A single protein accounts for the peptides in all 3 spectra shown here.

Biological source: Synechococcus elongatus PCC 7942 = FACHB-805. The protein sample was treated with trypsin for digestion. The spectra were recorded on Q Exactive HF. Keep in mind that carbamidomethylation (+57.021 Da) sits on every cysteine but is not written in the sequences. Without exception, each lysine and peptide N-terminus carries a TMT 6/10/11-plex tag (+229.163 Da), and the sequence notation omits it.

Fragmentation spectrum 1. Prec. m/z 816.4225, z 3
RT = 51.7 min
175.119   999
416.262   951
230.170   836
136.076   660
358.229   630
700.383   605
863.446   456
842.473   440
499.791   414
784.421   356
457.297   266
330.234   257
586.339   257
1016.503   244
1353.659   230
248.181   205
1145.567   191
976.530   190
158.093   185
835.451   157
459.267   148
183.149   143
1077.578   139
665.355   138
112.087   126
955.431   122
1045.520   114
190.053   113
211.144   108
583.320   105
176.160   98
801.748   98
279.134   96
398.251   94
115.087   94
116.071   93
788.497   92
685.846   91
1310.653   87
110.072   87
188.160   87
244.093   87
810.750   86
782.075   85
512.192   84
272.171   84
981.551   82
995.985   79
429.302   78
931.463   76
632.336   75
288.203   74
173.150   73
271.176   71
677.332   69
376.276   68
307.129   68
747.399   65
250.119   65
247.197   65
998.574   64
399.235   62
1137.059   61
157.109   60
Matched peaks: 175.119 = y1, 288.203 = y2, 416.262 = y3, 632.336 = y5, 842.473 = y7, 998.574 = y8, 499.791 = y8++, 685.846 = y11++, 931.463 = y15++, 995.985 = y16++, 1045.520 = y17++, 358.229 = b1, 457.297 = b2, 586.339 = b3, 700.383 = b4, 863.446 = b5, 976.530 = b6, 1077.578 = b7, 1016.503 = b15++, 157.109 = y1-H2O, 158.093 = y1-NH3, 271.176 = y2-NH3, 398.251 = y3-H2O, 399.235 = y3-NH3, 981.551 = y8-NH3, 1353.659 = y11-NH3, 677.332 = y11-NH3++, 330.234 = a1, 429.302 = a2, 835.451 = a5, 810.750 = p-NH3+++, 183.149 = internal PI-CO, 211.144 = internal PI, 244.093 = internal EN, 112.087 = imm R-NH3, 136.076 = imm Y, 230.170 = tag ion
Peptide call: QVENYLTPCDRPITDQIR
P(correct): 99%

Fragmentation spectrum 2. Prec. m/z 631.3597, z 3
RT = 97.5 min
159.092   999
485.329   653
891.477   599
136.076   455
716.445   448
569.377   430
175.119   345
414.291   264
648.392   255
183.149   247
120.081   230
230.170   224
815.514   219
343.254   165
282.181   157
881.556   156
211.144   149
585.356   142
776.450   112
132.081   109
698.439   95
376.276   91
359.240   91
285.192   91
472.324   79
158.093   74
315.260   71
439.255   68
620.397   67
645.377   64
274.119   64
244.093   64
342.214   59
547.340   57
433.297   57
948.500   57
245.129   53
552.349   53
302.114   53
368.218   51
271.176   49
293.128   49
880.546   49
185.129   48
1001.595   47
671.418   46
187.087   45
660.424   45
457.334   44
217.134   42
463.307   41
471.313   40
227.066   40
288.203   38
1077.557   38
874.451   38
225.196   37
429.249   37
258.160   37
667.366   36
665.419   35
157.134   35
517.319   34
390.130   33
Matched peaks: 175.119 = y1, 288.203 = y2, 359.240 = y3, 472.324 = y4, 569.377 = y5, 285.192 = y5++, 716.445 = y6, 815.514 = y7, 1001.595 = y8, 343.254 = b1, 414.291 = b2, 485.329 = b3, 648.392 = b4, 776.450 = b5, 891.477 = b6, 1077.557 = b7, 158.093 = y1-NH3, 271.176 = y2-NH3, 342.214 = y3-NH3, 552.349 = y5-NH3, 874.451 = b6-NH3, 315.260 = a1, 457.334 = a3, 620.397 = a4, 157.134 = internal IA-CO, 183.149 = internal PI-CO, 185.129 = internal IA, 211.144 = internal PI, 217.134 = internal FP-CO, 244.093 = internal QD, 245.129 = internal FP, 274.119 = internal DW-CO, 282.181 = internal PIA, 302.114 = internal DW, 429.249 = internal FPIA, 120.081 = imm F, 136.076 = imm Y, 159.092 = imm W, 230.170 = tag ion
Peptide call: LAAYQDWVFPIALR
P(correct): 99%

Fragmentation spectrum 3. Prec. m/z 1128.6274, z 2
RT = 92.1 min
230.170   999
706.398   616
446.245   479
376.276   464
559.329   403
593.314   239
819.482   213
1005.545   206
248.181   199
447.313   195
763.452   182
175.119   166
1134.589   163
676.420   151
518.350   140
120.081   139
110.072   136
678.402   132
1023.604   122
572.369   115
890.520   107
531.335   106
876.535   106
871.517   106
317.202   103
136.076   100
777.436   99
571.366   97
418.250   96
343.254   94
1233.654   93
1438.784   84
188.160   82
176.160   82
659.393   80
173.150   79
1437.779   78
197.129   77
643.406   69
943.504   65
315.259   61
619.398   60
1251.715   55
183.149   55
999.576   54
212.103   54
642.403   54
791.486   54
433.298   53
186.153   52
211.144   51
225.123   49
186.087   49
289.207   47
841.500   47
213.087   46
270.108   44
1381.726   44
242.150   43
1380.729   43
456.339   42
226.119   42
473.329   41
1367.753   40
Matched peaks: 376.276 = y1, 447.313 = y2, 518.350 = y3, 619.398 = y4, 676.420 = y5, 763.452 = y6, 876.535 = y7, 1023.604 = y8, 1251.715 = y10, 1437.779 = y12, 317.202 = b1, 446.245 = b2, 559.329 = b3, 706.398 = b4, 819.482 = b5, 890.520 = b6, 1005.545 = b7, 1134.589 = b8, 1233.654 = b9, 1380.729 = b10, 659.393 = y5-NH3, 289.207 = a1, 418.250 = a2, 531.335 = a3, 678.402 = a4, 791.486 = a5, 120.081 = imm F, 230.170 = tag ion, 1381.726 = b10 13C, 1438.784 = y12 13C
Peptide call: SELFIADEVFLSGTAAK
P(correct): 99%

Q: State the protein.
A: Branched-chain-amino-acid aminotransferase (ilvE, Q31PG0).

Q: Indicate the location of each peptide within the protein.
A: SELFIADEVFLSGTAAK (241-257), QVENYLTPCDRPITDQIR (263-280), LAAYQDWVFPIALR (291-304).

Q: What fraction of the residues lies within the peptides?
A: 49 of 304 residues (16%).